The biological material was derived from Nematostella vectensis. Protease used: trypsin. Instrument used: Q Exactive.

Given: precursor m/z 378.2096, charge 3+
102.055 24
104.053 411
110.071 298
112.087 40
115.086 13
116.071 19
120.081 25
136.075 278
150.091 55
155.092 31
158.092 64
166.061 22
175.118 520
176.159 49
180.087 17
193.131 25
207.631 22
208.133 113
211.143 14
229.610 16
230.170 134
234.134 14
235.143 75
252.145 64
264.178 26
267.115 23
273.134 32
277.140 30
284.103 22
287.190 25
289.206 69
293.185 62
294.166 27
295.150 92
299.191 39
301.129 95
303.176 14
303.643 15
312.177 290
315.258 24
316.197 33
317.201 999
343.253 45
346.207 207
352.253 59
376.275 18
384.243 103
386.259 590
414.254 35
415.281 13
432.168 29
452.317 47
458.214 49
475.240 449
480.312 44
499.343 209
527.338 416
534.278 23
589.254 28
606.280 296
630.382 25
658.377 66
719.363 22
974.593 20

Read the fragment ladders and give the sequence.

The precursor ion (m/z 378.2096, charge 3+) has a neutral mass of 1131.607 Da.

Series: y; read from: C-terminus; start: water plus a proton (19.018):
y1 175.118: +156.100 = R
y2 312.177: +137.059 = H
y3 475.240: +163.063 = Y
y4 606.280: +131.040 = M
y5 719.363: +113.083 = L/I
Subtract the last y ion from the whole peptide (MH+): 413.25 = a gap (could be P + S, after taking off the terminal +229.16, in either order)

b series, read from the N-terminus, starting from a proton (1.007):
b1 317.201: +316.194 = S with the terminal +229.16
b2 414.254: +97.053 = P
b3 527.338: +113.084 = L/I
b4 658.377: +131.039 = M
Interval from the last b ion to the full peptide (MH+ less H2O): 456.23 = residues not identified by this step

The peptide comes out as [TMT6plex]-SPLMYHR, calculated mass 1131.606 Da. The mass differences alone cannot distinguish L from I.

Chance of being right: 99%
Matched peaks: b1 at 317.20, a2 at 386.26, y1 at 175.12, y3 at 475.24, b3 at 527.34, M immonium at 104.05, H immonium at 110.07, y4 at 606.28, y2 at 312.18, Y immonium at 136.08, a3 at 499.34, cleaved tag at 230.17, int(YH) at 301.13, y2-NH3 at 295.15, a1 at 289.21, b4 at 658.38, y1-NH3 at 158.09, y3-NH3 at 458.21, R-NH3 immonium at 112.09, b2 at 414.25, int(YH-CO) at 273.13, int(MYH) at 432.17, y4-NH3 at 589.25, y2-H2O at 294.17, a4 at 630.38, y5 at 719.36, y3-NH3^2 at 229.61, y4^2 at 303.64, int(PL) at 211.14